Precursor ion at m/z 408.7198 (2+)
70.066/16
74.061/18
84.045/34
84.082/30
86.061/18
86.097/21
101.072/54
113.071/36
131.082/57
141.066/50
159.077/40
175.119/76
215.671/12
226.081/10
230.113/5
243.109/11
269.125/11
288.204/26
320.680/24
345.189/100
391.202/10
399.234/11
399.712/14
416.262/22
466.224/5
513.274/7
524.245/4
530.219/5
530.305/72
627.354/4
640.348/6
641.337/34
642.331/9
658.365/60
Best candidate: GTQNQLR, 99%
Molecular formula: C32H57N13O12 | Theoretical neutral mass: 815.4250 Da | Error: +0.1 ppm | Matched intensity: 68% | Bonds covered: 5 of 6 | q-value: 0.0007 | Taxon: Mus musculus | Measured neutral mass: 815.425 Da
Peak annotations:
m/z 74.061: imm. T
m/z 84.045: imm. Q-NH3
m/z 86.097: imm. L/I
m/z 101.072: imm. Q
m/z 131.082: a2
m/z 141.066: b2-H2O
m/z 159.077: b2
m/z 175.119: y1
m/z 230.113: int. TQ
m/z 243.109: int. QN
m/z 269.125: b3-H2O
m/z 288.204: y2
m/z 399.234: y3-NH3
m/z 399.712: precursor-H2O++
m/z 416.262: y3
m/z 513.274: y4-NH3
m/z 530.305: y4
m/z 641.337: y5-NH3
m/z 658.365: y5

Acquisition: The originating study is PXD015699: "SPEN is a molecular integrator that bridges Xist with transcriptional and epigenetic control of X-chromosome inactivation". The material is from Mus musculus. The sample: material: nuclear extract; extract: GFP-trap immunoprecipitate. Proteolysis: trypsin. Run on Q Exactive HF-X, fragmented with HCD.